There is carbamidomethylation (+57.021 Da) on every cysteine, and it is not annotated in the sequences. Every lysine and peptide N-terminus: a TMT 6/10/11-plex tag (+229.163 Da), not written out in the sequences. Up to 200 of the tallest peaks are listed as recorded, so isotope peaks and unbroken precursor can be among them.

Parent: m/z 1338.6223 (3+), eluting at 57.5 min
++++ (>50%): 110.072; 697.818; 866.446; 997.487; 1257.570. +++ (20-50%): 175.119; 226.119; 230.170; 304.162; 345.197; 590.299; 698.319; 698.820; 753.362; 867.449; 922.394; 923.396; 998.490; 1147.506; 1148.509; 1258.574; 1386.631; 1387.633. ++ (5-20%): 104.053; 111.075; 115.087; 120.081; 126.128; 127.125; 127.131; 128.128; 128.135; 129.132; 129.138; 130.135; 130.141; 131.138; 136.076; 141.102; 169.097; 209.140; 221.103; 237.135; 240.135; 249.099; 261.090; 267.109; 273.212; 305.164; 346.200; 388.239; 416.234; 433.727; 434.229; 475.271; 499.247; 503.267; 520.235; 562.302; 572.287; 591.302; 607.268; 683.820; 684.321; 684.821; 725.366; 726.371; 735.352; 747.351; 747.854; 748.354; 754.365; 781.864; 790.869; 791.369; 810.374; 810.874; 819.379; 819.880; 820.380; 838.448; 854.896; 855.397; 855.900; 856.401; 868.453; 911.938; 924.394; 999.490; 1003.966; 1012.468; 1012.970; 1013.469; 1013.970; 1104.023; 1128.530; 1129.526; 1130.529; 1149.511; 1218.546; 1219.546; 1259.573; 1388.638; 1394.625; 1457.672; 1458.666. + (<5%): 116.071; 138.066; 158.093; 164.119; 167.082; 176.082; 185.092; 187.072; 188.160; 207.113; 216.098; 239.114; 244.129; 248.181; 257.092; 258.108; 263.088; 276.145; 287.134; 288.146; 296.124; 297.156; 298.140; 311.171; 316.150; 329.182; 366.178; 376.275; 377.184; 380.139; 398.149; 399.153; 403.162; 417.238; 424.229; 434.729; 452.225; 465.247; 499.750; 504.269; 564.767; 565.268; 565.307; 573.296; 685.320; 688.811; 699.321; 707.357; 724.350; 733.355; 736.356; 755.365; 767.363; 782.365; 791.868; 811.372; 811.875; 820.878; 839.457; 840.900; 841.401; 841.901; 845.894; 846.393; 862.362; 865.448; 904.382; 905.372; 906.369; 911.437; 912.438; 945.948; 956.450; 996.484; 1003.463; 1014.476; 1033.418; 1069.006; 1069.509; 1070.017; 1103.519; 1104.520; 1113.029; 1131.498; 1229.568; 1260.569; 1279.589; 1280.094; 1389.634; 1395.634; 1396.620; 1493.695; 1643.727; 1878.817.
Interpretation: DASSYLMMEHVSGALSDLSFGEAPAAPQPSMSSEER
ID confidence: very strong, 99%
Calculated monoisotopic mass: 4012.8332 Da | Mass error: +3.0 ppm | Share of listed intensity explained: 89% | Cleavages seen: 27 of 35 | Source protein: Glycogenin-1 (Gyg1, Q9R062) | Position in protein: 269-304 | Taxon: Mus musculus | Measured neutral mass: 4012.845 Da
Fragment annotation:
  104.053 immonium M
  110.072 immonium H
  111.075 immonium H isotope
  120.081 immonium F
  126.128 tag reporter
  127.125 tag reporter
  127.131 tag reporter
  128.128 tag reporter
  128.135 tag reporter
  129.132 tag reporter
  129.138 tag reporter
  130.135 tag reporter
  130.141 tag reporter
  131.138 tag reporter
  136.076 immonium Y
  141.102 internal AP-CO
  158.093 y1-NH3
  167.082 internal PS-H2O
  169.097 internal AP
  175.119 y1
  185.092 internal PS
  187.072 internal GE
  209.140 internal HV-CO
  216.098 internal SGA
  226.119 internal PQ
  230.170 tag ion
  237.135 internal HV
  239.114 internal EH-CO
  240.135 internal APA
  244.129 internal VSG
  249.099 internal EH-H2O
  258.108 internal GEA
  261.090 internal ME
  263.088 internal MM
  267.109 internal EH
  287.134 y2-NH3
  297.156 internal APQ
  298.140 internal EAP
  304.162 y2
  305.164 y2 isotope
  311.171 internal APAA
  316.150 internal LSD
  329.182 internal SGAL
  345.197 b1
  346.200 b1 isotope
  366.178 internal EHV
  380.139 internal MEH-H2O
  388.239 a2
  398.149 internal MEH
  403.162 internal PSMS
  416.234 b2
  417.238 b2 isotope
  465.247 internal PAAPQ
  475.271 a3
  503.267 b3
  504.269 b3 isotope
  520.235 y4
  562.302 a4
  572.287 b4-H2O
  590.299 b4
  591.302 b4 isotope
  607.268 y5
  688.811 b10-H2O++
  697.818 b10++
  698.319 b10++ isotope
  698.820 b10++ 2nd isotope
  699.321 b10++ 3rd isotope
  725.366 a5
  726.371 a5 isotope
  735.352 b5-H2O
  736.356 b5-H2O isotope
  747.351 b11++
  747.854 b11++ isotope
  748.354 b11++ 2nd isotope
  753.362 b5
  754.365 b5 isotope
  755.365 b5 2nd isotope
  781.864 b12-H2O++
  782.365 b12-H2O++ isotope
  790.869 b12++
  791.369 b12++ isotope
  791.868 b12++ 2nd isotope
  810.374 b13-H2O++
  810.874 b13-H2O++ isotope
  811.372 b13-H2O++ 2nd isotope
  811.875 b13-H2O++ 3rd isotope
  819.379 b13++
  819.880 b13++ isotope
  820.380 b13++ 2nd isotope
  820.878 b13++ 3rd isotope
  838.448 a6
  839.457 a6 isotope
  845.894 b14-H2O++
  846.393 b14-H2O++ isotope
  854.896 b14++
  855.397 b14++ isotope
  855.900 b14++ 2nd isotope
  856.401 b14++ 3rd isotope
  866.446 b6
  867.449 b6 isotope
  868.453 b6 2nd isotope
  904.382 y8-H2O
  905.372 y8-NH3
  906.369 y8-NH3 isotope
  911.437 b15++
  922.394 y8
  923.396 y8 isotope
  924.394 y8 2nd isotope
  945.948 b16-H2O++
  997.487 b7
  998.490 b7 isotope
  999.490 b7 2nd isotope
  1003.463 b17-H2O++
  1003.966 b17-H2O++ isotope
  1012.468 b17++
  1012.970 b17++ isotope
  1013.469 b17++ 2nd isotope
  1013.970 b17++ 3rd isotope
  1033.418 y9-NH3
  1069.006 b18++
  1069.509 b18++ isotope
  1070.017 b18++ 2nd isotope
  1103.519 b19-H2O++
  1104.023 b19-H2O++ isotope
  1104.520 b19-H2O++ 2nd isotope
  1128.530 b8
  1129.526 b8 isotope
  1130.529 b8 2nd isotope
  1147.506 y10
  1148.509 y10 isotope
  1149.511 y10 2nd isotope
  1218.546 y11
  1219.546 y11 isotope
  1229.568 a9
  1257.570 b9
  1258.574 b9 isotope
  1259.573 b9 2nd isotope
  1260.569 b9 3rd isotope
  1386.631 y13
  1387.633 y13 isotope
  1388.638 y13 2nd isotope
  1389.634 y13 3rd isotope
  1394.625 b10
  1395.634 b10 isotope
  1457.672 y14
  1458.666 y14 isotope
  1493.695 b11
  1643.727 y16

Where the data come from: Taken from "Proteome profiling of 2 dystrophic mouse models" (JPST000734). Organism: Mus musculus. Conditions of this sample: strain: C57BL/6 background; material: tibialis anterior muscle; health: mixed: healthy and Duchenne muscular dystrophy models; time: 80 weeks of age; multiplexed genotypes: wild type, mdx, mdx52 (3 mice each); fraction: IEF fraction 17. Peptides were produced with trypsin as the protease. MS2 spectra: HCD, acquired on Q Exactive.